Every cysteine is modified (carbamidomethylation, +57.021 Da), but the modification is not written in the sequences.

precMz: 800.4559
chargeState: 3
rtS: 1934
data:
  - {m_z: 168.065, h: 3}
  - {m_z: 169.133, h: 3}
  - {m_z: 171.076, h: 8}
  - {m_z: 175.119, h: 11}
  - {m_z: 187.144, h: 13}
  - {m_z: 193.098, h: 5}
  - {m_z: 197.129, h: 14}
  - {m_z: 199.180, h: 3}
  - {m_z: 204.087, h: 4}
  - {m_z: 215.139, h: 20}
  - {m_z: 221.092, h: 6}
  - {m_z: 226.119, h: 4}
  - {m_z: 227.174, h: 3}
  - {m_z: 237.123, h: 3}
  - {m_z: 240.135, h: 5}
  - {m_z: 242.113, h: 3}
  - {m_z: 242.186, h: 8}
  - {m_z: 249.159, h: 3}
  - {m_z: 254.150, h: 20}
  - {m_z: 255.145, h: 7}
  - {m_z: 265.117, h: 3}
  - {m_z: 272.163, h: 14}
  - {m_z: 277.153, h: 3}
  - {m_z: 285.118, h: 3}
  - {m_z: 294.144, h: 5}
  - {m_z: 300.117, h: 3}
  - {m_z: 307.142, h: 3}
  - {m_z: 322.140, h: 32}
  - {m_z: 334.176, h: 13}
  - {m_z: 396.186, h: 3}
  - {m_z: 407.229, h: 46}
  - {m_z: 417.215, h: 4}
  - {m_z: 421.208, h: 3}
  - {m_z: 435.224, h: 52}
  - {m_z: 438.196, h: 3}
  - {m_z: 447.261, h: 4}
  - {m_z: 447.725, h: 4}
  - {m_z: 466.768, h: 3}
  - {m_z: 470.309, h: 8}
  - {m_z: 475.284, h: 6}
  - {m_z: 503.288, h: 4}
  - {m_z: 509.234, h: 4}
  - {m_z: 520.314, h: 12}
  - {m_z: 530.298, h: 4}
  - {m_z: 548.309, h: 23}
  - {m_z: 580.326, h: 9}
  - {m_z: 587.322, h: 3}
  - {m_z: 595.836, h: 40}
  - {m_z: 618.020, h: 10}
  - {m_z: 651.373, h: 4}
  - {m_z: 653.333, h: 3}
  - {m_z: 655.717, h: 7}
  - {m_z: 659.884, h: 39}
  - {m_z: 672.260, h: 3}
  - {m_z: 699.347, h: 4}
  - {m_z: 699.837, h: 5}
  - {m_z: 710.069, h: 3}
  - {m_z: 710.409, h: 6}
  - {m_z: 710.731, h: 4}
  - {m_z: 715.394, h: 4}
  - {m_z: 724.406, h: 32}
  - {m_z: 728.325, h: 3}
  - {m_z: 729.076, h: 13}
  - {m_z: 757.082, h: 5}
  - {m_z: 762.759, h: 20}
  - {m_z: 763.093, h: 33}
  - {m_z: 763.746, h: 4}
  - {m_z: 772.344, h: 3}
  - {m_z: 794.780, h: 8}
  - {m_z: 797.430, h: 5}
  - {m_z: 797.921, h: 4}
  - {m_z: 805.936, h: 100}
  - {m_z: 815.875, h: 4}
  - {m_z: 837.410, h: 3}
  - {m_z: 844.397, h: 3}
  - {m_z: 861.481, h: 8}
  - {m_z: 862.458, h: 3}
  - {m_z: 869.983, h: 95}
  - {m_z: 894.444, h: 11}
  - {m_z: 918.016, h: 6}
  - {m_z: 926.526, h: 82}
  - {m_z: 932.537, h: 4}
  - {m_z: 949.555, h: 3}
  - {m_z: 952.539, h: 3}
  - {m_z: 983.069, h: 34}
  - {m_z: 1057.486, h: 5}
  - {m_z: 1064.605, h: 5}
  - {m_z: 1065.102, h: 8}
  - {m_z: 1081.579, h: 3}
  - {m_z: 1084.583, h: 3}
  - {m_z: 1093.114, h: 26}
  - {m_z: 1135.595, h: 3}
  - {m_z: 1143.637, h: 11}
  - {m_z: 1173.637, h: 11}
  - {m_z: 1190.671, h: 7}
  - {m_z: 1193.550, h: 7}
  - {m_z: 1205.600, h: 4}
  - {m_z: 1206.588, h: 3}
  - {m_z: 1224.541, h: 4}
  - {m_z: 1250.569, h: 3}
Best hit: ITGYIIKYEKPGSPPREVVPR - 99%
Modifications: none
Elemental formula: C111H179N29O30
Calculated monoisotopic mass: 2398.3373 Da
Precursor mass error: +3.6 ppm
Backbone bonds with an ion: 14 of 20
Species: Homo sapiens
Residues the ladder does not order: P11-S13, P14-E17
Assigned peaks: 175.119: y1, 187.144: a2, 193.098: int. GY-28, 197.129: b2-18, 199.180: int. II-28, 215.139: b2, 221.092: int. GY, 227.174: int. II, 242.113: int. PGS, 242.186: int. IK, 249.159: int. YI-28, 254.150: b3-18, 255.145: y2-17, 272.163: b3, 277.153: int. YI, 322.140: int. TGY, 334.176: int. GYI, 407.229: a4, 417.215: b4-18, 421.208: int. KYE, 435.224: b4, 447.261: int. GYII, 466.768: y8-17^2+, 470.309: y4, 475.284: y8^2+, 520.314: a5, 530.298: b5-18, 548.309: b5, 587.322: y11-17^2+, 595.836: y11^2+, 651.373: y12-17^2+, 659.884: y12^2+, 710.069: y18^3+, 710.409: y18^3+ iso1, 715.394: y13-18^2+, 724.406: y13^2+, 729.076: y19^3+, 762.759: y20^3+, 763.093: y20^3+ iso1, 794.780: p-17^3+, 797.430: y14-17^2+, 805.936: y14^2+, 869.983: y15^2+, 918.016: y16-17^2+, 926.526: y16^2+, 932.537: y8-17, 949.555: y8, 983.069: y17^2+, 1064.605: b19^2+, 1065.102: b19^2+ iso1, 1093.114: y19^2+, 1143.637: y20^2+, 1173.637: y11-17, 1190.671: y11

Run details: Sample source (organism): Homo sapiens. Sample details: strain: primary adipose-derived stem cells; medium: StemPro E8 serum- and albumin-free medium; time: 24 h preconditioning; method: nanoUPLC C18 reversed phase, Q Exactive Plus, positive mode, label-free. Digested with trypsin. Fragmentation = HCD.